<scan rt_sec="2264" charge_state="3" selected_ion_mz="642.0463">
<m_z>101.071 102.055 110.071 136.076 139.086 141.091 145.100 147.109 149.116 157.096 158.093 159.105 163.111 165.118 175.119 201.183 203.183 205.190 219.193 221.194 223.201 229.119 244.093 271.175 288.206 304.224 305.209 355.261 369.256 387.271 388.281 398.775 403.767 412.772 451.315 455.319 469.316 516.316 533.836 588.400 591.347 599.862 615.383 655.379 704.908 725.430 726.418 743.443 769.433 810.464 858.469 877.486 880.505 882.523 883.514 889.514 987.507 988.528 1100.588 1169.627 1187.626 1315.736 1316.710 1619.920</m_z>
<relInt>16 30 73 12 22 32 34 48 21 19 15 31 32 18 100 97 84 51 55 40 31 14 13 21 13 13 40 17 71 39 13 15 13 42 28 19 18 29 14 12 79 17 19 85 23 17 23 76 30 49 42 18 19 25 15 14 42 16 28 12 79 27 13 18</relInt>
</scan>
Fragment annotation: 175.119 [y1 +R]; 288.206 [y2 +L]; 387.271 [y3 +V]; 516.316 [y4 +E]; 615.383 [y5 +V]; 743.443 [y6 +Q]; 858.469 [y7 +D]; 987.507 [y8 +E]; 1100.588 [y9 +L]; 1187.626 [y10 +S]; 369.256 [b1^2 +(itraq8)-K(itraq8)]; 412.772 [b2^2 +S]; 469.316 [b3^2 +L]; 533.836 [b4^2 +E]; 591.347 [b5^2 +D]; 655.379 [b6^2 +Q]; 704.908 [b7^2 +V]; 769.433 [b8^2 +E]; 158.093 [y1-NH3]; 271.175 [y2-NH3]; 725.430 [y6-H2O]; 726.418 [y6-NH3]; 1169.627 [y10-H2O]; 403.767 [b2-H2O^2]; 1619.920 [b9-NH3]; 810.464 [b9-NH3^2]; 229.119 [int(VE)]; 244.093 [int(DQ)]; 101.071 [imm(Q)]; 102.055 [imm(E)]; 305.209 [tag ion]
Ranked matches:
#1 (itraq8)-K(itraq8)SLEDQVEVLR: 0.99
Mods: an iTRAQ 8-plex tag on the N-terminus and an iTRAQ 8-plex tag on K1; Elemental formula: C70[13C]14H146N22[15N]2O26; Precursor mass error: -4.1 ppm; Share of listed intensity explained: 53%; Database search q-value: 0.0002; Measured neutral mass: 1923.117 Da

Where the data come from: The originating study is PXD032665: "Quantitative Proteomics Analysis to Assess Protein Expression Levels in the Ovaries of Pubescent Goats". Source organism: Capra hircus. The protein sample was treated with trypsin for digestion. Instrument used: Q Exactive HF.